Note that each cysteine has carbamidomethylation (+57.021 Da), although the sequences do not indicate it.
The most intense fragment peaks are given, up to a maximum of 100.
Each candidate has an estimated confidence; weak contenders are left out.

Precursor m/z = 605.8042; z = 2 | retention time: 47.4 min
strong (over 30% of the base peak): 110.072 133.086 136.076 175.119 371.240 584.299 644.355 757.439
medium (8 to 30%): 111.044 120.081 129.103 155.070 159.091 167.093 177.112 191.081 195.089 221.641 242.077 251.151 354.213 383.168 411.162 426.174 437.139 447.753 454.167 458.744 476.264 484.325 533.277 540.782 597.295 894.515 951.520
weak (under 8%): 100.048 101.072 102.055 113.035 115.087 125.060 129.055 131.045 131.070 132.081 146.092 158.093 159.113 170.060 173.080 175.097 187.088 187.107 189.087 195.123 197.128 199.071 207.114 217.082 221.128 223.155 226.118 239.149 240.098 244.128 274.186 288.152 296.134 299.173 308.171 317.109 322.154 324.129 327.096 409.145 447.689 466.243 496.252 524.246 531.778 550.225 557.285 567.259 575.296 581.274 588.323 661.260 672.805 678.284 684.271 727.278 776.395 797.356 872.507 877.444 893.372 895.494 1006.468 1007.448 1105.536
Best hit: [+43.0058]-SEGHLCLPVR, probability 99%
Mods: carbamylation on the N-terminus
Elemental formula: C50H83N17O16S
Mass error: +1.2 ppm
Intensity explained: 53%
Bonds covered: 9 of 9
Protein match: NAD kinase 2, mitochondrial (NADK2, Q4G0N4)
Protein positions: 188-197
Measured neutral mass: 1209.594 Da
Ion assignments:
175.119,y1
274.186,y2
371.240,y3
484.325,y4
644.355,y5
757.439,y6
447.753,y7++
951.520,y8
476.264,y8++
540.782,y9++
131.045,b1
317.109,b3
454.167,b4
727.278,b6
158.093,y1-NH3
354.213,y3-NH3
531.778,y9-H2O++
242.077,b2-H2O
426.174,a4
597.295,precursor-NH3++
167.093,int(GH-CO)
195.089,int(GH)
197.128,int(PV)
223.155,int(HL-CO)
251.151,int(HL)
308.171,int(GHL)
324.129,int(EGH)
102.055,imm(E)
110.072,imm(H)

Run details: The sample originates from Homo sapiens. Experimental condition: material: liver tissue; method: LC-MS/MS, Q Exactive HF. Proteins were subjected to digestion with trypsin. Fragmentation technique: HCD.